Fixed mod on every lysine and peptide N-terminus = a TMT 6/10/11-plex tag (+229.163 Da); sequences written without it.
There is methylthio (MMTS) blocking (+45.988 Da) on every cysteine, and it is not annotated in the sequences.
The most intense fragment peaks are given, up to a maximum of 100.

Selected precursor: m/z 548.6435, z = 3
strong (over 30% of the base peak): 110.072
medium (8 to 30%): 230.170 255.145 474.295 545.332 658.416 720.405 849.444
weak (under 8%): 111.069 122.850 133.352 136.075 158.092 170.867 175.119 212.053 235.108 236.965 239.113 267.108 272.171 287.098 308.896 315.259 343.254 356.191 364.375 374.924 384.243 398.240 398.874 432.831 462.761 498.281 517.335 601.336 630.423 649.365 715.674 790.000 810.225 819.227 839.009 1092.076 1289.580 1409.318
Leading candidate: LMALHEAYITPR (99%)
Molecular formula: C72[13C]4H123N18[15N]O19S
Calculated mass: 1642.9068 Da
Precursor mass error: +1.1 ppm
Intensity explained: 83%
Source protein: Striated muscle-specific serine/threonine-protein kinase (SPEG, B7NZH2)
Fragment ions:
| m/z | ion |
|---|---|
| 110.07 | immonium H |
| 545.33 | b3+ |
| 658.42 | b4+ |
| 474.30 | b2+ |
| 255.15 | y2-NH3+ |
| 720.41 | y6+ |
| 230.17 | intact tag |
| 849.44 | y7+ |
| 398.24 | b5++ |
| 343.25 | b1+ |
| 136.08 | immonium Y |
| 272.17 | y2+ |
| 630.42 | a4+ |
| 649.37 | y5+ |
| 462.76 | b6++ |
| 175.12 | y1+ |
| 517.34 | a3+ |
| 158.09 | y1-NH3+ |
| 267.11 | HE internal |
| 356.19 | y3-NH3+ |
| 315.26 | a1+ |
| 498.28 | b7++ |
| 235.11 | AY internal |
| 239.11 | HE-CO internal |

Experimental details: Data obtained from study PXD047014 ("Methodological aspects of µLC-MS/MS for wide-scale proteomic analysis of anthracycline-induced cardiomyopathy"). Sample source (organism): Oryctolagus cuniculus. The study tests whether microflow LC-MS/MS can replace nanoflow LC-MS/MS for deep TMT-based proteomics, applied to rabbit left ventricular myocardium from severe daunorubicin-induced cardiomyopathy. Three daunorubicin-treated and three saline control rabbits were TMT-labelled, pooled, and analysed after 1D or 2D (high-pH fractionation) separation. Sample details: strain: New Zealand White; material: left ventricular myocardium; tmt channels: daunorubicin-treated and saline control, 3 animals each. The digestion used trypsin. Mass spectrometer Q Exactive, fragmentation HCD.